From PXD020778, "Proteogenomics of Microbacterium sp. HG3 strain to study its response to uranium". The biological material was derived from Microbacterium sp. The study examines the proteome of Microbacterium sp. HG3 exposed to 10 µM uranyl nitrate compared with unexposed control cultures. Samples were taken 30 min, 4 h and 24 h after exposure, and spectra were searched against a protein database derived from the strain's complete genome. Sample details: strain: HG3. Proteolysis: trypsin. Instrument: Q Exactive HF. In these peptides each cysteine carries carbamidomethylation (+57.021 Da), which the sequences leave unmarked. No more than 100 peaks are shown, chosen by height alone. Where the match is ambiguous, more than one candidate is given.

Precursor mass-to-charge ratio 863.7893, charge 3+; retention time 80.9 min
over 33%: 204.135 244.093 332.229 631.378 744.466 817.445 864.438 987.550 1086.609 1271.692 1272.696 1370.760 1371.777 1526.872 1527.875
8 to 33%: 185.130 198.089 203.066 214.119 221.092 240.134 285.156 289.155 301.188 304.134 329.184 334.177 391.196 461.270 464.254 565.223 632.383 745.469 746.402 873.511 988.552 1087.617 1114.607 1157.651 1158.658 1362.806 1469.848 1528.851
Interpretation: GIYGTNEGSAIGVVNAVNELGLEKGK
Probability correct: 99%
Chemical formula: C112H185N31O39
Share of listed intensity explained: 76%
Neutral mass: 2588.346 Da
Residues whose order the peaks leave open: G1-Y3, T5-I11, G21-L22, G25-K26
Peak assignments:
  987.55 y9
  1271.69 y12
  1527.88 y15 13C
  1526.87 y15
  1370.76 y13
  631.38 y6
  1272.70 y12 13C
  204.14 y2
  1086.61 y10
  332.23 y3
  244.09 internal NE
  744.47 y7
  221.09 internal YG
  988.55 y9 13C
  1087.62 y10 13C
  1157.65 y11
  461.27 y4
  391.20 b4
  873.51 y8
  329.18 internal GSAI
  214.12 internal VN
  1469.85 y14
  1158.66 y11 13C
  745.47 y7 13C
  334.18 b3
  632.38 y6 13C
  185.13 internal AI
  285.16 internal VNA